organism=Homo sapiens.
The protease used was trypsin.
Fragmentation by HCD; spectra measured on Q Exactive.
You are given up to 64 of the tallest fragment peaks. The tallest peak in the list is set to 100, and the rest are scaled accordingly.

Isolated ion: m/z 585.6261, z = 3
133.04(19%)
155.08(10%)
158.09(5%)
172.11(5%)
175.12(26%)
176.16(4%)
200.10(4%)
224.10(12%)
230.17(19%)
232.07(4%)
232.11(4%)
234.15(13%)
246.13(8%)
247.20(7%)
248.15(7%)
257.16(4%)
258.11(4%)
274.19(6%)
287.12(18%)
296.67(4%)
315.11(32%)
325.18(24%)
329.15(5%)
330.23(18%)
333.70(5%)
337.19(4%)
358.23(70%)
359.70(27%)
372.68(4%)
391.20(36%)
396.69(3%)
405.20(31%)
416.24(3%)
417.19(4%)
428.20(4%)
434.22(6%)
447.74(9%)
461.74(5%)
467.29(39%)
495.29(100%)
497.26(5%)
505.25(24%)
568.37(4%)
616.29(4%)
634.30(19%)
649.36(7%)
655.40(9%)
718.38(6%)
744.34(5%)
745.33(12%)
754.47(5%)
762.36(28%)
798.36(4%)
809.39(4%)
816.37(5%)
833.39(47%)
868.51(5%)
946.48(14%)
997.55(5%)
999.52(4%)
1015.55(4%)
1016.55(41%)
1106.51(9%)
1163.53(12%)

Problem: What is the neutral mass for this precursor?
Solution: Applying (m/z − 1.00728) × 3 yields 1753.856 Da.

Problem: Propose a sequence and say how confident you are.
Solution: (+229.16)-QHPGC(+57.02)LAQEAC(+57.02)VR, probability 0.99

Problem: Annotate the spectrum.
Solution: 133.04 = imm. C(cam) | 155.08 = int(PG) | 158.09 = y1-NH3 | 172.11 = int(AQ-CO) | 175.12 = y1 | 200.10 = int(AQ) | 230.17 = whole tag | 232.07 = int(AC(+57.02)) | 248.15 = b2++ | 257.16 = y2-NH3 | 258.11 = int(QE) | 274.19 = y2 | 296.67 = b3++ | 315.11 = int(PGC(+57.02)) | 325.18 = b4++ | 329.15 = int(AQE) | 330.23 = a1 | 358.23 = b1 | 372.68 = y6-H2O++ | 396.69 = b5-NH3++ | 405.20 = b5++ | 417.19 = y3-NH3 | 428.20 = int(PGC(+57.02)L) | 434.22 = y3 | 461.74 = b6++ | 467.29 = a2 | 495.29 = b2 | 497.26 = b7++ | 505.25 = y4 | 616.29 = y5-H2O | 634.30 = y5 | 649.36 = b4 | 744.34 = y6-H2O | 745.33 = y6-NH3 | 762.36 = y6 | 809.39 = b5 | 816.37 = y7-NH3 | 833.39 = y7 | 946.48 = y8 | 1106.51 = y9 | 1163.53 = y10

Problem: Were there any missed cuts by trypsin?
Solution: Count: 0.

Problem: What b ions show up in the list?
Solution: b1, b2, b3, b4, b5, b6 and b7.